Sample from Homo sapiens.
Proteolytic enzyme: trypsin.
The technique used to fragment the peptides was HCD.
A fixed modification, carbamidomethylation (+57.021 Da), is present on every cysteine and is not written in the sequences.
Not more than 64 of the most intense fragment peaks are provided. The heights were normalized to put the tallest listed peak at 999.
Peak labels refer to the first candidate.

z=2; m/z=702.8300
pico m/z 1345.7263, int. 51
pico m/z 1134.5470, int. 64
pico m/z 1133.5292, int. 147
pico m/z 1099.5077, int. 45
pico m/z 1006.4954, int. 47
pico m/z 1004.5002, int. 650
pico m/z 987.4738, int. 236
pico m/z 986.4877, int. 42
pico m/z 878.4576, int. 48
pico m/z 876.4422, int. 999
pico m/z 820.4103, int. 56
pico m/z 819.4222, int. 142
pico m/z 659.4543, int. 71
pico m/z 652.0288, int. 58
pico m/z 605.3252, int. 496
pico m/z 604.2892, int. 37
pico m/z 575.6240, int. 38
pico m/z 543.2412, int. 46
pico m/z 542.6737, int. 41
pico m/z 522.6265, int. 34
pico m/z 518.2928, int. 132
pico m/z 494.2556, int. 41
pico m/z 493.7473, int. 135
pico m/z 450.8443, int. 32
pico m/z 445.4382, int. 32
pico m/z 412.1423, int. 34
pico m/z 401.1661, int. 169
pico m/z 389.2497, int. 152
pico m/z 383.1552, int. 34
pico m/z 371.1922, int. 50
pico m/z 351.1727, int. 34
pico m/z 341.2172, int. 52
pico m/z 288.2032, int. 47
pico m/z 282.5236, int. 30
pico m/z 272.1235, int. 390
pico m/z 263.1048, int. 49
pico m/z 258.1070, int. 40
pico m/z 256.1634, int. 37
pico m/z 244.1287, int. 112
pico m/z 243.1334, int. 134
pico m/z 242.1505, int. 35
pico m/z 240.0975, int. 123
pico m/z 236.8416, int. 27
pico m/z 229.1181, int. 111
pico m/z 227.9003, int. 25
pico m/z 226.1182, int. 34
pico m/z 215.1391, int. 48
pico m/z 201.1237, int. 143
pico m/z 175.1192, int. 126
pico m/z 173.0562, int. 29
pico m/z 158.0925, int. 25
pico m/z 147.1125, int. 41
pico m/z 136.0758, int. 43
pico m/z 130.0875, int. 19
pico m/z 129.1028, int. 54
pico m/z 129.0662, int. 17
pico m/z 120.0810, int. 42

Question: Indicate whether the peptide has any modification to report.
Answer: Yes. Present: carbamylation on the N-terminus.

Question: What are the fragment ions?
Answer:
876.4422	y8
1004.5002	y9
605.3252	y5
272.1235	b2
987.4738	y9-NH3
401.1661	b3
389.2497	y3
819.4222	y7
493.7473	y9-H2O++
243.1334	internal-LE
518.2928	y4
175.1192	y1
240.0975	internal-EQ-H2O
244.1287	a2
371.1922	internal-LEQ
215.1391	internal-TI
288.2032	y2
986.4877	y9-H2O
258.1070	internal-EQ
383.1552	b3-H2O
173.0562	internal-GD
158.0925	y1-NH3

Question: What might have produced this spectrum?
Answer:
1. [Carbamyl]-DLEQGDVSETIR (prob. 0.99)